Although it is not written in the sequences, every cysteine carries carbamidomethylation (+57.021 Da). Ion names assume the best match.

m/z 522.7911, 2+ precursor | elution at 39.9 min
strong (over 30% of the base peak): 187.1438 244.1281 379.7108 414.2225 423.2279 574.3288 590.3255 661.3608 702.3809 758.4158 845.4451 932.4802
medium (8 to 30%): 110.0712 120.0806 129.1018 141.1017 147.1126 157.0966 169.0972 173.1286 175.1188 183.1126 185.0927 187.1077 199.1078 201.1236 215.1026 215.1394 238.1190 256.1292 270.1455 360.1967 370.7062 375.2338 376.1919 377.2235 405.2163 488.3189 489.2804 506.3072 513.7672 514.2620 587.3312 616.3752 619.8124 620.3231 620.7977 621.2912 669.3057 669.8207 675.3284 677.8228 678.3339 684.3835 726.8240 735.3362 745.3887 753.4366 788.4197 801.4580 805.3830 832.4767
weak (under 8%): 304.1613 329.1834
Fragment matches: 175.1188 = y_1, 244.1281 = b_3, 360.1967 = y_3, 574.3288 = y_5, 684.3835 = y_6-18, 702.3809 = y_6, 801.4580 = y_7
Peptide: SGVVQTIGQR (confident)
PTMs: none | Monoisotopic mass: 1043.5724 Da | Error: -4.5 ppm | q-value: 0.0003 | Observed mass: 1043.568 Da | Order not shown by the fragments: S1-V3, T6-I7, G8-Q9

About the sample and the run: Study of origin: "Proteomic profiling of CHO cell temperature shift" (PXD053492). Sample from Cricetulus griseus. The sample: strain: CHO-K1 (monoclonal antibody producing); material: cells; medium: SFM-II; treatment: 37 °C (no shift). The digestion used trypsin. These are HCD spectra acquired on Orbitrap Eclipse.